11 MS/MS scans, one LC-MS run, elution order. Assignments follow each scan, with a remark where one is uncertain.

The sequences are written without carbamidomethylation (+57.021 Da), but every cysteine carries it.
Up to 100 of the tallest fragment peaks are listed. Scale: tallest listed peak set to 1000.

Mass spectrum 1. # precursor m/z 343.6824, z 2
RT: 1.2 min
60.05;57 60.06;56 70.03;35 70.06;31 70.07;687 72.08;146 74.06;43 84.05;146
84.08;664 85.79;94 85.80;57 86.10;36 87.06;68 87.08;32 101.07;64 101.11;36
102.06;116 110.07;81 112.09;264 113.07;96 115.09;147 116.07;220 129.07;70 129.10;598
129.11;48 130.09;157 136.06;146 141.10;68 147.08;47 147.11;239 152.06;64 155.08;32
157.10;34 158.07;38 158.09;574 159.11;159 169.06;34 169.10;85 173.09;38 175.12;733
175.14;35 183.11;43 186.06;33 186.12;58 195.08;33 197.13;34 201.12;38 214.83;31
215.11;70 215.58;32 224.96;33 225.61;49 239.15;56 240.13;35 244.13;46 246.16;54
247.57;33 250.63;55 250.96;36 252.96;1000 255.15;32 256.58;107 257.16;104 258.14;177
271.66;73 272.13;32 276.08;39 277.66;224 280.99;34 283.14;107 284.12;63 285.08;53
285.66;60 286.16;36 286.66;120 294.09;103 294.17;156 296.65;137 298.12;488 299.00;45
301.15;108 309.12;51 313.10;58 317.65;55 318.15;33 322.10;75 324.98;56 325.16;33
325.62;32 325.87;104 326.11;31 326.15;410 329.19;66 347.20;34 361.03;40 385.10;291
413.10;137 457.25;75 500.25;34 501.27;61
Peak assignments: nothing assigned
Peptide call: none found

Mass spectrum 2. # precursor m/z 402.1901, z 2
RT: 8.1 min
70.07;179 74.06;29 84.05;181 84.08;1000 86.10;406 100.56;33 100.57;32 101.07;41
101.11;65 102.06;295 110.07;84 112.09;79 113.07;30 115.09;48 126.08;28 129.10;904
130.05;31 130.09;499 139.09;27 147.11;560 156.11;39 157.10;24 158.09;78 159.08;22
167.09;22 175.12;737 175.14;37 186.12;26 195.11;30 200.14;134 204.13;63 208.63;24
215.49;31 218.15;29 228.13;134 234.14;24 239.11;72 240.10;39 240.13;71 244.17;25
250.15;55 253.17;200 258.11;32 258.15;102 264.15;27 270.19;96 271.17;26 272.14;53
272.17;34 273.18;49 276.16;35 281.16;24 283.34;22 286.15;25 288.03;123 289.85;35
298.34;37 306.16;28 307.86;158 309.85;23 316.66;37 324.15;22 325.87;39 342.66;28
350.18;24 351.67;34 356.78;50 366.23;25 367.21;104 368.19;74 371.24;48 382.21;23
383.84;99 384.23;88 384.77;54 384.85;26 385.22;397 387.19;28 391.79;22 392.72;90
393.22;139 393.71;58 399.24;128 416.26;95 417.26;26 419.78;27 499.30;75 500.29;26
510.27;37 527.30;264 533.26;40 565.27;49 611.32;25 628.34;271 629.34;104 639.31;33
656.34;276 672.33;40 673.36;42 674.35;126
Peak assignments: nothing assigned
Peptide call: no reliable match

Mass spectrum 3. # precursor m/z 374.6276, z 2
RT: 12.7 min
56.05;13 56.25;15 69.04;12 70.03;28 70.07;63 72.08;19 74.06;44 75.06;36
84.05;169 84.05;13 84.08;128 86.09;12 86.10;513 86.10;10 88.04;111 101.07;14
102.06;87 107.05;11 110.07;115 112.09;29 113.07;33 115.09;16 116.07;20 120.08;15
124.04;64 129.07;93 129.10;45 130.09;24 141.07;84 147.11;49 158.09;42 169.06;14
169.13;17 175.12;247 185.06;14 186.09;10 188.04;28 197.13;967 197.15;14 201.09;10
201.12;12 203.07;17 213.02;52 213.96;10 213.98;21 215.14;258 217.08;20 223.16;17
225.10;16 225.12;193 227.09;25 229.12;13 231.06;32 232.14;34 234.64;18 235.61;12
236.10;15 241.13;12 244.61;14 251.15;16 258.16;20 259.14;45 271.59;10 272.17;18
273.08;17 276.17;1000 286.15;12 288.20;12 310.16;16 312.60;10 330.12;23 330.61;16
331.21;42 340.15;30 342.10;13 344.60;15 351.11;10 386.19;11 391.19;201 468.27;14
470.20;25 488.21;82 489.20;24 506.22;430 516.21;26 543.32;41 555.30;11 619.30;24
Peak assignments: nothing assigned
Peptide call: none found

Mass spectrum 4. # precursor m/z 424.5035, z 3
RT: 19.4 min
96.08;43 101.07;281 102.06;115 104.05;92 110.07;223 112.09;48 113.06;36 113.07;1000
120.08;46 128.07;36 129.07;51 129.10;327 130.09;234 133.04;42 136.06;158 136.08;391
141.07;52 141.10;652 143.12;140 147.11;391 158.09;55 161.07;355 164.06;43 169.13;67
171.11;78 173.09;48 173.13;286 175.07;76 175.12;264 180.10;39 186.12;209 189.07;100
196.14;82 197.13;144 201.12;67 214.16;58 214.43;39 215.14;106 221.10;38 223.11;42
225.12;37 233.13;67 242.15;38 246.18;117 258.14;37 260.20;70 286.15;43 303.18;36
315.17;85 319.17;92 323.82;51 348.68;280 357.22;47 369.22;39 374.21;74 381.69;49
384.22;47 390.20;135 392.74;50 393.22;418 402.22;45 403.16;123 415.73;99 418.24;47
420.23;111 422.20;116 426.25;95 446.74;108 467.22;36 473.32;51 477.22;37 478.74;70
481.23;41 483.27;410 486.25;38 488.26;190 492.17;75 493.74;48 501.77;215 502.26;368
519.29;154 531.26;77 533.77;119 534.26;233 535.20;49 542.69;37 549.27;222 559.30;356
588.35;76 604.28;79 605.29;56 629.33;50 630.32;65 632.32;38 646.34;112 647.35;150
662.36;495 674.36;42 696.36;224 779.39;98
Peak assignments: nothing assigned
Peptide call: no reliable match

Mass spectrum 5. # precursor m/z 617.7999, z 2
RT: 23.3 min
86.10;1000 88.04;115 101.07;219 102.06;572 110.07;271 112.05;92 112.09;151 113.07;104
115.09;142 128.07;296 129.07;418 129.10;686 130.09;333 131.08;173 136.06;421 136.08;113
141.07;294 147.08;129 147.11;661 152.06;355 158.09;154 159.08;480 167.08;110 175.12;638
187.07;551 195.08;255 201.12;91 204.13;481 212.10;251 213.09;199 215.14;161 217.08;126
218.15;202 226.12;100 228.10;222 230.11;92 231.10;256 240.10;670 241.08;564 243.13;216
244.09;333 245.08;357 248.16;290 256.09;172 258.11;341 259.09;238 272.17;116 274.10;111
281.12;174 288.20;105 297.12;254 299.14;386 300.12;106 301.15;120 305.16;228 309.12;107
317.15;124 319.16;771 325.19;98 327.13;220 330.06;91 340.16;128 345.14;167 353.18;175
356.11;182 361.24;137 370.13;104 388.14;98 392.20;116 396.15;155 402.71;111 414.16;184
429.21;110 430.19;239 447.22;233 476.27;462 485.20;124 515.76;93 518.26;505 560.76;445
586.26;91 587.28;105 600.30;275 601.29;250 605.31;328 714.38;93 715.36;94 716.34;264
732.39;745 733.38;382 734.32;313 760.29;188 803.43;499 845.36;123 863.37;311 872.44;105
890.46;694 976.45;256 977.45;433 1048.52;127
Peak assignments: nothing assigned
Peptide call: unassigned

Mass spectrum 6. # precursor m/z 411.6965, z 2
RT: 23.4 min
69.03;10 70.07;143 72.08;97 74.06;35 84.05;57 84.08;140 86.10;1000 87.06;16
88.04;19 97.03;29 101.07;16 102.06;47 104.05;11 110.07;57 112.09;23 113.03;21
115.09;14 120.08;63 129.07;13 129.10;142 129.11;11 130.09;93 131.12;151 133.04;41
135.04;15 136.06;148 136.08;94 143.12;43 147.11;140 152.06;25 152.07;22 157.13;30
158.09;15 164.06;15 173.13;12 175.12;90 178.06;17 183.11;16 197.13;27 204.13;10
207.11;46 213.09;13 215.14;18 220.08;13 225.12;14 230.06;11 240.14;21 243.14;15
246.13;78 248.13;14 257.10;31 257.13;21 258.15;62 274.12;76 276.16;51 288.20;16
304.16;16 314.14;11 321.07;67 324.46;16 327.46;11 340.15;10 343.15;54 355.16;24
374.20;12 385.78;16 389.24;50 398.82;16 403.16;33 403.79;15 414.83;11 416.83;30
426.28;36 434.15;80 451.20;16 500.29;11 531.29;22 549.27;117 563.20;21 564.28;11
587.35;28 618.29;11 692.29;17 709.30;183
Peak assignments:
mz,ion
147.11,y1+
204.13,y2+
549.27,y5+
709.30,y6+
355.16,y6++
274.12,b2+
129.10,y1-H2O+
130.09,y1-NH3+
246.13,a2+
403.16,internal-TPM[+15.9949]G
70.07,immonium P
74.06,immonium T
84.08,immonium K-NH3
86.10,immonium L/I
104.05,immonium M
133.04,immonium C(cam)
Peptide call: ICTPM[+15.9949]GK
ID confidence: 30%

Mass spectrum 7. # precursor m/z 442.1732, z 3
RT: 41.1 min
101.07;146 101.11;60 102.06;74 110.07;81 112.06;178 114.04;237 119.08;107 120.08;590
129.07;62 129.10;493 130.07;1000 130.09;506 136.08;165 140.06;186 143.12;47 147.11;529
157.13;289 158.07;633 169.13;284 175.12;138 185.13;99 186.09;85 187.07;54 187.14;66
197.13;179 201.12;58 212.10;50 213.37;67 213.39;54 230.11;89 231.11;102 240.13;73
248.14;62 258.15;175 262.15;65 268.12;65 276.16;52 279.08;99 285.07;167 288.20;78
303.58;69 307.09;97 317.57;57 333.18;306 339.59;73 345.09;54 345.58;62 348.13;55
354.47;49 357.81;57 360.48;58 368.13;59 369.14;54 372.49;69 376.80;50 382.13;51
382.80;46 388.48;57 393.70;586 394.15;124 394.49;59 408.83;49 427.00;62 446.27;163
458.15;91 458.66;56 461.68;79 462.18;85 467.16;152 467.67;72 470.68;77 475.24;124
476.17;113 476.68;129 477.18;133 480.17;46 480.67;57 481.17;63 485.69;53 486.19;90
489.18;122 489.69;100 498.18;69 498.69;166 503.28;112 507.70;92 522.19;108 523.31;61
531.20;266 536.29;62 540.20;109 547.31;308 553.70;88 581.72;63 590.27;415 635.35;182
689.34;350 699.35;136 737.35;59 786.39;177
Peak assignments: nothing assigned
Peptide call: none found

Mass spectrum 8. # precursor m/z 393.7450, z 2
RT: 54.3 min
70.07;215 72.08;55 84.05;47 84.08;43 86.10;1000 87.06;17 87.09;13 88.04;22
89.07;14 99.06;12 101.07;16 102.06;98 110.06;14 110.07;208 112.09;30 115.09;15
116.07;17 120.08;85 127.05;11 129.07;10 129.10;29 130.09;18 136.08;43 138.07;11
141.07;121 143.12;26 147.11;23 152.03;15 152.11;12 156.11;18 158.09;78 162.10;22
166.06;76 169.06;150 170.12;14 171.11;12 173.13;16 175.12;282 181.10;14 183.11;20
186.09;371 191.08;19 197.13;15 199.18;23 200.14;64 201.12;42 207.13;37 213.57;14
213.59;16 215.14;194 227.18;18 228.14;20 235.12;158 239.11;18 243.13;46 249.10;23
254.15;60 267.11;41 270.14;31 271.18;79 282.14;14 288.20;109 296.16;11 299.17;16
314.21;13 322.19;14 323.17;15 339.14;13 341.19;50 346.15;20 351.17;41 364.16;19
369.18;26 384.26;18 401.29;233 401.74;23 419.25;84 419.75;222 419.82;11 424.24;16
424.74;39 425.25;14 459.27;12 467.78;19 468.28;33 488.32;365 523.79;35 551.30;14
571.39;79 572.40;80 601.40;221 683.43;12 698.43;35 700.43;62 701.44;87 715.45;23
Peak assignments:
mz,ion
175.12,y1+
288.20,y2+
401.29,y3+
488.32,y4+
601.40,y5+
715.45,y6+
186.09,b2+
299.17,b3+
384.26,y3-NH3+
698.43,y6-NH3+
169.06,b2-NH3+
282.14,b3-NH3+
369.18,b4-NH3+
158.09,a2+
271.18,a3+
173.13,internal-LS-CO
183.11,internal-LS-H2O
199.18,internal-LL-CO
200.14,internal-NL-CO
201.12,internal-LS
227.18,internal-LL
228.14,internal-NL
314.21,internal-LSL
86.10,immonium L/I
87.06,immonium N
112.09,immonium R-NH3
Peptide call: ANLSLLR
ID confidence: 95%
Precursor error: -0.6 ppm; From protein: Splicing factor, proline- and glutamine-rich (SFPQ, P23246)

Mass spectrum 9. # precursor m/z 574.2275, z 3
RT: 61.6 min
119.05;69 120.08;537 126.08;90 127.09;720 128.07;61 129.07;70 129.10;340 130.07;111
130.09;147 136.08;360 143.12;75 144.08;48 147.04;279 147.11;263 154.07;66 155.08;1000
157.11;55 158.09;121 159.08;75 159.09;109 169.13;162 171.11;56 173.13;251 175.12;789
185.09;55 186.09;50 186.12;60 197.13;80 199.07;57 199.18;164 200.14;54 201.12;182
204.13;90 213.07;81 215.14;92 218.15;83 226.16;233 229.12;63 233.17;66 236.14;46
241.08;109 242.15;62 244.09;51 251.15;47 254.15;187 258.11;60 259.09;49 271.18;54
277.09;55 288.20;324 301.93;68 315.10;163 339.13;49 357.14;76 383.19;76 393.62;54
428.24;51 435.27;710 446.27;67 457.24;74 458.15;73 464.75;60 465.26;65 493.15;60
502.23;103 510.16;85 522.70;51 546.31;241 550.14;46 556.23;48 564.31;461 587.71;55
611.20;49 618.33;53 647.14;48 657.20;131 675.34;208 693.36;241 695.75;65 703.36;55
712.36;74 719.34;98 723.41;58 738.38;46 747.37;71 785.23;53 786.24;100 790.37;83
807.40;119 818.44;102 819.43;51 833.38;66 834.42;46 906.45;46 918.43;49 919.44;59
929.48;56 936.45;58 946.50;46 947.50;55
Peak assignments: nothing assigned
Peptide call: not identified

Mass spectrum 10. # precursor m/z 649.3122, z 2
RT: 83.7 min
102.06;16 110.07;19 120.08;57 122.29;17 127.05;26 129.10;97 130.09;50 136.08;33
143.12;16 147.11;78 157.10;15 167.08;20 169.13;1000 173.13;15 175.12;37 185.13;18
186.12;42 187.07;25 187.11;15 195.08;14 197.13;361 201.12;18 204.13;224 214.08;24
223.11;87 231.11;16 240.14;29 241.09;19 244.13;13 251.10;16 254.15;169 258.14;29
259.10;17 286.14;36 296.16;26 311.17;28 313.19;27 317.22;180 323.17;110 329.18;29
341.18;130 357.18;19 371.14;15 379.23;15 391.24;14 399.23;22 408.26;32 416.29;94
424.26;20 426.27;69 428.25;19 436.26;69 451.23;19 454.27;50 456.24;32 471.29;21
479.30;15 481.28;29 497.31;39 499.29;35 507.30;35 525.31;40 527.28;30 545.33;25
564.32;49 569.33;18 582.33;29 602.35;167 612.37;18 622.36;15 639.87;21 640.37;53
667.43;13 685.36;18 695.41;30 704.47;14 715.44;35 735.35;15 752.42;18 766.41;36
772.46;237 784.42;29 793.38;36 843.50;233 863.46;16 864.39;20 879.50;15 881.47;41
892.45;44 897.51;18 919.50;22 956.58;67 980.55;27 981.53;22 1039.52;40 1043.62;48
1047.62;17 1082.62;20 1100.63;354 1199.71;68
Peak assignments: nothing assigned
Peptide call: unassigned

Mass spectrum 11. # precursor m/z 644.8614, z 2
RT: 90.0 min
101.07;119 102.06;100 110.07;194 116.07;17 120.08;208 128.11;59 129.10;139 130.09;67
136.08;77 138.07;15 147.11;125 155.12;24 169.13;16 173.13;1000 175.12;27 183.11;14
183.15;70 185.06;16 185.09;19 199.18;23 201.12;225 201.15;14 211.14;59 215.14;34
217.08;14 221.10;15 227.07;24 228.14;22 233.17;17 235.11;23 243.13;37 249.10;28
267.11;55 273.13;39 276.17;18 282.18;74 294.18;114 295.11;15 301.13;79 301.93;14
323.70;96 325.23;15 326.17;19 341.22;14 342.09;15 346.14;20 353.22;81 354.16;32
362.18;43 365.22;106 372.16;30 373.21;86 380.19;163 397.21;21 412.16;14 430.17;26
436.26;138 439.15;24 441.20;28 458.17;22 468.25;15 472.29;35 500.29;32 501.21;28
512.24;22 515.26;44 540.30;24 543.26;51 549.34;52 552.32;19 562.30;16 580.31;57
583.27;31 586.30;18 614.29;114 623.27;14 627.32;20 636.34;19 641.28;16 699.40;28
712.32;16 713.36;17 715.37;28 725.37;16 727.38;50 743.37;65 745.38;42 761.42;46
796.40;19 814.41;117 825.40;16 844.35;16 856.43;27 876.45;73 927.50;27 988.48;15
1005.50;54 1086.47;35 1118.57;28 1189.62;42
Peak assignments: nothing assigned
Peptide call: no peptide assigned

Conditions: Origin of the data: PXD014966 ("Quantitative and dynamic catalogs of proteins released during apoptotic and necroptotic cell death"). Species of origin: Homo sapiens. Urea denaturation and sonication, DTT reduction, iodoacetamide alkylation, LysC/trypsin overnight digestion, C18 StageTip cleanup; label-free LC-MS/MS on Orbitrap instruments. The sample: time: 7 h; method: label-free. Proteins were proteolysed with trypsin. Note that fragmentation was by HCD.